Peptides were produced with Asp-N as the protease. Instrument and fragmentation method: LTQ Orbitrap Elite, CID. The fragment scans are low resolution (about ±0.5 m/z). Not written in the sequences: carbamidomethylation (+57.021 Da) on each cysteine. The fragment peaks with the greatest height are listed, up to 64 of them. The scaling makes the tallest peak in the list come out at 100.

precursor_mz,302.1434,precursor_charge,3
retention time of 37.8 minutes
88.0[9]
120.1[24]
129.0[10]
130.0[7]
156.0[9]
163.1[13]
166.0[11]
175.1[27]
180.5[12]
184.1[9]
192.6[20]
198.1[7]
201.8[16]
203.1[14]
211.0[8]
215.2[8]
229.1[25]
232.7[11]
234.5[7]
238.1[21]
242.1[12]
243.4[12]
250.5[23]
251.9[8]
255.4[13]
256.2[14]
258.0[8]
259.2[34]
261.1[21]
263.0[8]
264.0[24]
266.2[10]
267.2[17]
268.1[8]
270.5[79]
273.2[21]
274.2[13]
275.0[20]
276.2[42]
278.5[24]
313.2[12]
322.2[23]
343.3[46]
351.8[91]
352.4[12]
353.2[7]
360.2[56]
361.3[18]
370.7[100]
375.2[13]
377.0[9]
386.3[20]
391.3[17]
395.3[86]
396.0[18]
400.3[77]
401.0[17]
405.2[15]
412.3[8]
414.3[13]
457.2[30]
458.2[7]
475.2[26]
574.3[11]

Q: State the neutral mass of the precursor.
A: It is 903.408 Da, since (m/z − 1.00728) × 3 gives that value.

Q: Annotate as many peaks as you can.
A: y1 156.0, y3 360.2, y4 475.2, y4++ 238.1, y5 574.3, y6++ 351.8, y7++ 395.3, b2 203.1, b5++ 273.2, b7++ 375.2, b3-H2O 313.2, a1 88.0, a2 175.1, imm F 120.1, y3 iso1 361.3

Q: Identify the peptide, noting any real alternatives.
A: DSKVDGFH
Posterior probability: 0.99

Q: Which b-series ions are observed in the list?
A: b2, b5 and b7.

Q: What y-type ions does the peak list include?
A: y1, y3, y4, y5, y6 and y7.

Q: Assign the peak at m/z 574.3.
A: That's y5 at m/z 574.3, in other words the last 5 residues (VDGFH), charge 1+.

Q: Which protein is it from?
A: Uncharacterized helicase C694.02 (SPAC694.02, Q9P7T8), residues 315 to 322.